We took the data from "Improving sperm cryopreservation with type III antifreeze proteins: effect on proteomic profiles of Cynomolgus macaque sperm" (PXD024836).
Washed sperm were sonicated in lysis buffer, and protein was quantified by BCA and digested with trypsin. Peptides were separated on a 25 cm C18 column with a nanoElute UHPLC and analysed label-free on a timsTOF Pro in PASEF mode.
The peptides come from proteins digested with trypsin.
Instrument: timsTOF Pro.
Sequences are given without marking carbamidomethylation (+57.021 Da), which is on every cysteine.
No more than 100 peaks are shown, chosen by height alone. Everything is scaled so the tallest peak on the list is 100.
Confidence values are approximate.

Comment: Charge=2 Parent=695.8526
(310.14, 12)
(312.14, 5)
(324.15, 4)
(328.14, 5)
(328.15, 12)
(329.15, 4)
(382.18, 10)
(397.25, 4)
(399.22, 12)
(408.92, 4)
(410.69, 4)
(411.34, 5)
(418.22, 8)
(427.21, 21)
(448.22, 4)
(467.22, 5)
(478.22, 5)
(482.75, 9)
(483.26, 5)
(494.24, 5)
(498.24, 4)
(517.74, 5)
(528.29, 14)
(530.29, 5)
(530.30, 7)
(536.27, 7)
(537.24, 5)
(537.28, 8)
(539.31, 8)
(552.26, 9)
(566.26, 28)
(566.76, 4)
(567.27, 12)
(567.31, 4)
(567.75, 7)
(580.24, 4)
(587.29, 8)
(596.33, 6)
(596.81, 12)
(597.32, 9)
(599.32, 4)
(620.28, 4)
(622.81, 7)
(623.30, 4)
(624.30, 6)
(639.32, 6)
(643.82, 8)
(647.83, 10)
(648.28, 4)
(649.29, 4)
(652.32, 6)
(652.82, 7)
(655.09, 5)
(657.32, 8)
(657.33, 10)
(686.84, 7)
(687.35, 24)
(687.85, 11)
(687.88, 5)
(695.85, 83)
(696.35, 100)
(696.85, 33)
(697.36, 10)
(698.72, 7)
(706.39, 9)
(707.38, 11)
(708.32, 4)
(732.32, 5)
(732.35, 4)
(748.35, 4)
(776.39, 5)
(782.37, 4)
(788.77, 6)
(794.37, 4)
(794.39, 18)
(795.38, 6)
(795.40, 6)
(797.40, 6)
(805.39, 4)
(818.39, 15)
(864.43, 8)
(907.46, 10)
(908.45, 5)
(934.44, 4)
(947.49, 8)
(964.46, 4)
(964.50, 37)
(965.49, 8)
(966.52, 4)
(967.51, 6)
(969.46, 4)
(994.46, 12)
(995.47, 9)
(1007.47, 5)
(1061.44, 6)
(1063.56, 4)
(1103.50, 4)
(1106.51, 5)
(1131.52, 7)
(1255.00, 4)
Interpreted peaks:
- y(3) +HIK, 397.25
- y(4) +M, 528.29
- y(5) +E, 657.33
- y(6) +H, 794.39
- y(7) +L, 907.46
- y(8) +G, 964.50
- y(8)++, 482.75
- y(9) +V, 1063.56
- y(10)++ +E, 596.81
- b(3) +PTE, 328.15
- b(4) +V, 427.21
- b(6) +GL, 597.32
- b(9) +HEM, 994.46
- b(10) +H, 1131.52
- b(10)++, 566.26
- b(11)++ +I, 622.81
- y(5)-H2O, 639.32
- y(6)-H2O, 776.39
- b(3)-H2O, 310.14
- precursor-H2O++, 686.84
- precursor-NH3++, 687.35
- precursor++, 695.85
- b(10)++ iso1, 566.76
- b(11)++ iso1, 623.30
- precursor-NH3++ iso1, 687.85
- precursor++ iso1, 696.35
- precursor++ iso2, 696.85
- precursor++ iso3, 697.36
- y(6) iso1, 795.40
Candidate sequences: {"PTEVGLHEMHIK": "confident"}
Theoretical neutral mass: 1389.7075 Da
Precursor mass error: -12.1 ppm
Share of listed intensity explained: 55%
Bonds covered: 10 of 11
Peptide ends: one end was not made by the enzyme
Stretches of unproven order: P1-T2